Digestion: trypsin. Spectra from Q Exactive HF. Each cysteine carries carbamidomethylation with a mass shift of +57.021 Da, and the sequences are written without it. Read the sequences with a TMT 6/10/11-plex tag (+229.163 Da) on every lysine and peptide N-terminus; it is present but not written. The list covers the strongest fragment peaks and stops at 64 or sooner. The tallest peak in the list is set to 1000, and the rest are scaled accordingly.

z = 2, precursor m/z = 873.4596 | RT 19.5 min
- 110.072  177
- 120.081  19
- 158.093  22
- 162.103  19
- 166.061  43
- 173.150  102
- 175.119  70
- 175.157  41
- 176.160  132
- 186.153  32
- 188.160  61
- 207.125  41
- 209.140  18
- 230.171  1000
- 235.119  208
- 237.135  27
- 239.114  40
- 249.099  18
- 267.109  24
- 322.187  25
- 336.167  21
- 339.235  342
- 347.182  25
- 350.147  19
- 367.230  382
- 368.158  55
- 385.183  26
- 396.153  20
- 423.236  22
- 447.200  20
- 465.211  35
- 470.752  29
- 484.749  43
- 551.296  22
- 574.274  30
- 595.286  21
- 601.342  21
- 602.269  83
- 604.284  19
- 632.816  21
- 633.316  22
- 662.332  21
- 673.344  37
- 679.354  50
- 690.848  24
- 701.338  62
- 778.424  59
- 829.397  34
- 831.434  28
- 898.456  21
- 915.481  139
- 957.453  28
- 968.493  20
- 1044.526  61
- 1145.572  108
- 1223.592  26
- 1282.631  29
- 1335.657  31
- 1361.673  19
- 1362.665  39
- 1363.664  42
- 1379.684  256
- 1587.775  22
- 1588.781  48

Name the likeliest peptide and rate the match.
#1 HPHTEHVQQTFR (confidence 99%)

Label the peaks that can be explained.
110.072 (imm(H)), 120.081 (imm(F)), 158.093 (y1-NH3), 175.119 (y1), 207.125 (internal-PH-CO), 209.140 (internal-HV-CO), 230.171 (whole tag), 235.119 (internal-PH), 237.135 (internal-HV), 239.114 (internal-HT), 249.099 (internal-EH-H2O), 267.109 (internal-EH), 322.187 (y2), 336.167 (internal-PHT), 339.235 (a1), 350.147 (internal-HTE-H2O), 367.230 (b1), 368.158 (internal-HTE), 423.236 (y3), 465.211 (internal-PHTE), 484.749 (b6++), 551.296 (y4), 601.342 (b3), 602.269 (internal-PHTEH), 632.816 (y10-H2O++), 633.316 (y10-H2O++ M+1), 679.354 (y5), 701.338 (internal-PHTEHV), 778.424 (y6), 831.434 (b5), 898.456 (y7-NH3), 915.481 (y7), 968.493 (b6), 1044.526 (y8), 1145.572 (y9), 1282.631 (y10), 1361.673 (y11-H2O), 1362.665 (y11-NH3), 1363.664 (y11-NH3 M+1), 1379.684 (y11)

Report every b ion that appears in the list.
b1, b3, b5 and b6.

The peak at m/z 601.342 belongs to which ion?
It is b3 at m/z 601.342: the first 3 residues (HPH), charge 1+.